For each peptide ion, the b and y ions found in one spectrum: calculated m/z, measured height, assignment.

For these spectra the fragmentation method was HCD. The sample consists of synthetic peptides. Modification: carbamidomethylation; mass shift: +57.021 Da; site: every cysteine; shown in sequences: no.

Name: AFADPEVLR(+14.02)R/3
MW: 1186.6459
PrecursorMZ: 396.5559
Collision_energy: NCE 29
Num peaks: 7
175.1190 50 y1
219.1128 50 b2
279.1977 40 y4 2+
392.2454 999 y6 2+
449.7589 50 y7 2+
485.2774 230 y8 2+
558.8116 60 y9 2+

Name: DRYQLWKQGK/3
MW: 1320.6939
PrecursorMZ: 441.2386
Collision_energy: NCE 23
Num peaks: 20
147.1128 255 y1
204.1343 74 y2
230.6475 74 y4 2+
272.1353 64 b2
282.1323 330 b4 2+
323.6872 287 y5 2+
332.1928 287 y3
338.6743 74 b5 2+
380.2292 170 y6 2+
444.2585 43 y7 2+
460.2878 776 y4
525.7902 64 y8 2+
559.7907 138 b8 2+
563.2573 999 b4
588.3015 181 b9 2+
646.3671 723 y5
676.3413 765 b5
759.4512 138 y6
862.4206 191 b6
990.5156 32 b7

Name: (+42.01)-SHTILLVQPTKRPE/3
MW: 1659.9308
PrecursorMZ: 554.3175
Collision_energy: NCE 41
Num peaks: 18
148.0604 30 y1
245.1132 110 y2
267.1088 180 b2
364.2085 90 y6 2+
368.1565 529 b3
401.2143 70 y3
481.2405 559 b4
516.2979 10 b9 2+
529.3093 150 y4
534.3140 20 y9 2+
594.3246 839 b5
630.3569 260 y5
707.4086 160 b6
727.4097 999 y6
855.4683 90 y7
954.5367 80 y8
1067.6207 30 y9
1180.7048 20 y10

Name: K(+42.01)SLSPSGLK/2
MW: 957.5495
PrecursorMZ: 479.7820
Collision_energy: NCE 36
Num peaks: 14
147.1128 370 y1
258.1448 360 b2
260.1969 130 y2
317.2183 280 y3
371.2289 130 b3
404.2504 150 y4
458.2609 50 b4
501.3031 999 y5
555.3137 60 b5
588.3351 639 y6
642.3457 30 b6
699.3672 30 b7
701.4192 390 y7
788.4512 509 y8

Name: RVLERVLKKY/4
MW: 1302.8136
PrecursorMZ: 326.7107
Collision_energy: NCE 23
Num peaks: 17
182.0812 94 y1
256.1768 968 b2
269.5131 187 y6 3+
310.1761 219 y2
327.7059 375 b5 2+
350.2220 125 y8 3+
369.2609 125 b3
374.9205 312 b9 3+
377.2401 250 b6 2+
403.7660 125 y6 2+
433.7822 94 b7 2+
438.2711 156 y3
468.2873 999 y7 2+
497.8297 125 b8 2+
498.3035 156 b4
524.8293 281 y8 2+
551.3552 31 y4

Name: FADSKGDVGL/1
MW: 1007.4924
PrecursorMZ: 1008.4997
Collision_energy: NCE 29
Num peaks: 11
219.1128 50 b2
334.1397 120 b3
421.1718 220 b4
549.2667 230 b5
588.3351 150 y6
606.2882 190 b6
675.3672 310 y7
721.3151 669 b7
790.3941 200 y8
820.3835 999 b8
877.4050 200 b9

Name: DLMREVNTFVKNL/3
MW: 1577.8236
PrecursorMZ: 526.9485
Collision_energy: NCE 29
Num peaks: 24
132.1019 413 y1
229.1183 695 b2
246.1448 217 y2
310.6920 109 y5 2+
323.1549 65 b5 2+
361.2158 109 y6 2+
372.6891 87 b6 2+
374.2398 630 y3
429.7105 130 b7 2+
473.3082 999 y4
480.2344 348 b8 2+
516.2599 130 b4
610.3433 195 y10 2+
620.3766 565 y5
645.3025 565 b5
667.3503 586 b11 2+
675.8635 890 y11 2+
721.4243 261 y6
724.3718 261 b12 2+
744.3709 543 b6
835.4672 152 y7
858.4138 565 b7
959.4615 391 b8
1205.5983 65 b10

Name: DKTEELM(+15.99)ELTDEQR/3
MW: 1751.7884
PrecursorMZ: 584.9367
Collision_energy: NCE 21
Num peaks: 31
173.0921 20 b3 2+
175.1190 50 y1
244.1292 70 b2
274.1272 10 y4 2+
303.1775 60 y2
324.6510 110 y5 2+
345.1768 20 b3
358.6767 30 b6 2+
381.1931 80 y6 2+
432.1944 210 b7 2+
445.7143 20 y7 2+
474.2195 50 b4
496.7157 280 b8 2+
519.2321 180 y8 2+
547.2471 360 y4
553.2578 170 b9 2+
575.7740 150 y9 2+
603.2620 130 b5
603.7816 160 b10 2+
640.2953 20 y10 2+
648.2947 999 y5
716.3461 200 b6
755.3405 50 y12 2+
761.3788 170 y6
789.8456 10 b13 2+
819.3880 20 y13 2+
863.3815 110 b7
890.4214 220 y7
992.4241 370 b8
1037.4568 10 y8
1105.5082 60 b9

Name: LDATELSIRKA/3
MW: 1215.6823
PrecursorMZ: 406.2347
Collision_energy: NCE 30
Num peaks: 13
218.1499 140 y2
229.1183 290 b2
344.2292 90 y6 2+
374.2510 120 y3
408.7505 160 y7 2+
459.2744 509 y8 2+
487.3351 160 y4
494.7929 340 y9 2+
552.3064 410 y10 2+
574.3671 999 y5
687.4512 909 y6
816.4938 659 y7
917.5414 270 y8

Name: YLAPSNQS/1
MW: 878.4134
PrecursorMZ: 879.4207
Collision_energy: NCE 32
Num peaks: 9
234.1084 70 y2
277.1547 140 b2
348.1514 120 y3
348.1918 50 b3
435.1834 50 y4
532.2361 999 y5
603.2733 230 y6
646.3195 20 b6
774.3781 30 b7